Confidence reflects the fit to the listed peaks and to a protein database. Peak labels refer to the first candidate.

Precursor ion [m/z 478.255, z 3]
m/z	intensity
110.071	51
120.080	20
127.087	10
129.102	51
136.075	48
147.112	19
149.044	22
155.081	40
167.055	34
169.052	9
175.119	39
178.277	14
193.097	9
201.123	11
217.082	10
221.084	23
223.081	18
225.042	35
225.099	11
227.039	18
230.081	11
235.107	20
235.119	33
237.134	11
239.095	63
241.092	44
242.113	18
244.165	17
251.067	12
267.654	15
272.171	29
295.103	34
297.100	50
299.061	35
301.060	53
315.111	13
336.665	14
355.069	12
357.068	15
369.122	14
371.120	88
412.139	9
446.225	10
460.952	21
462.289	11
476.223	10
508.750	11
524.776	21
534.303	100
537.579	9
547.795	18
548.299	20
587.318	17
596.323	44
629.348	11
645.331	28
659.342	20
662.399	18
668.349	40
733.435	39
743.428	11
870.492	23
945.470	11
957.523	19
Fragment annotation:
Imm-H: 110.071
a2: 127.087
Imm-Y: 136.075
b2: 155.081
y1: 175.119
b3: 242.113
y4²⁺: 267.654
b5: 476.223
y4: 534.303
y9²⁺: 547.795
y9²⁺ isotope: 548.299
y10-H2O²⁺: 587.318
y10²⁺: 596.323
y12-H2O²⁺: 659.342
y5: 662.399
y12²⁺: 668.349
y6: 733.435
y7: 870.492
y8: 957.523
Proposed sequence: PGSPHSHAKPYVR
ID confidence: firm
Alternative assignments: none found
Elemental formula: C64H97N21O17
Explained intensity: 36%
Backbone bonds with an ion: 10 of 12
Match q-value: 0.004
Cleavage: one end was not made by the enzyme

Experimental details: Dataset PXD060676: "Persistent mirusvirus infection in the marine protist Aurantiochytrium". Sample conditions: organism: Aurantiochytrium limacinum; strain: ATCC MYA-1381. Enzyme used for proteolysis: trypsin. Instrument: Orbitrap Fusion Lumos (fragmentation by HCD).